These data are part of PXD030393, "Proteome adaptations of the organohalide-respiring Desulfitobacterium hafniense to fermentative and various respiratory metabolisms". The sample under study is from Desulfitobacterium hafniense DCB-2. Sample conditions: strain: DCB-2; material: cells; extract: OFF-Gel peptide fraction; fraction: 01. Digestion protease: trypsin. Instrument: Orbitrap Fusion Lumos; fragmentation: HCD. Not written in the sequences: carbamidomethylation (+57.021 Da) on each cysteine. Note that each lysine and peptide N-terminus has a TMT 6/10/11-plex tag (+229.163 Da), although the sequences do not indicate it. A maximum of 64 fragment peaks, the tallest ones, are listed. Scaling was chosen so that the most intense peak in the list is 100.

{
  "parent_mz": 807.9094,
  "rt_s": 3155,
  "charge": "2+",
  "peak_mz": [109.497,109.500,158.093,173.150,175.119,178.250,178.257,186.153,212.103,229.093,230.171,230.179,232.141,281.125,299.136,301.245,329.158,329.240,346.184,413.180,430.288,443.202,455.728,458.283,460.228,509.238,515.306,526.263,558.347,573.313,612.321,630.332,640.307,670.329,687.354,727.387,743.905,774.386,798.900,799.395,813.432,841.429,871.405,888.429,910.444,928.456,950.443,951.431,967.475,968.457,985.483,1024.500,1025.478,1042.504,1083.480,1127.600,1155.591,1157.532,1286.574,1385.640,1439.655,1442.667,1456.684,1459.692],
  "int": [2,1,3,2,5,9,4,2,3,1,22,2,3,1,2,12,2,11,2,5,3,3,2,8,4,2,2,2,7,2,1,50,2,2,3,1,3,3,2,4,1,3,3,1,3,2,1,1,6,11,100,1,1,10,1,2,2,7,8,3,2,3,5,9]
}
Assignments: 175.119 is y1 +R | 232.141 is y2 +G | 346.184 is y3 +N | 460.228 is y4 +N | 573.313 is y5 +I | 687.354 is y6 +N | 774.386 is y7 +S | 888.429 is y8 +N | 985.483 is y9 +P | 1157.532 is y11 +GD | 1286.574 is y12 +E | 329.240 is b1 +V | 458.283 is b2 +E | 515.306 is b3 +G | 630.332 is b4 +D | 727.387 is b5 +P | 841.429 is b6 +N | 928.456 is b7 +S | 1042.504 is b8 +N | 1155.591 is b9 +I | 158.093 is y1-NH3 | 329.158 is y3-NH3 | 443.202 is y4-NH3 | 670.329 is y6-NH3 | 871.405 is y8-NH3 | 967.475 is y9-H2O | 968.457 is y9-NH3 | 1083.480 is y10-NH3 | 612.321 is b4-H2O | 910.444 is b7-H2O | 1024.500 is b8-H2O | 1025.478 is b8-NH3 | 301.245 is a1 | 430.288 is a2 | 813.432 is a6 | 1127.600 is a9 | 798.900 is p-H2O++ | 799.395 is p-NH3++ | 212.103 is int PN | 229.093 is int NN | 281.125 is int PNS-H2O | 299.136 is int PNS | 413.180 is int PNSN | 526.263 is int PNSNI | 640.307 is int PNSNIN | 230.171 is cleaved tag
Candidate: VEGDPNSNINNGR
Match confidence: very high, 99%
Precursor error: +5.1 ppm | Explained intensity: 84% | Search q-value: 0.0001 | Measured neutral mass: 1613.804 Da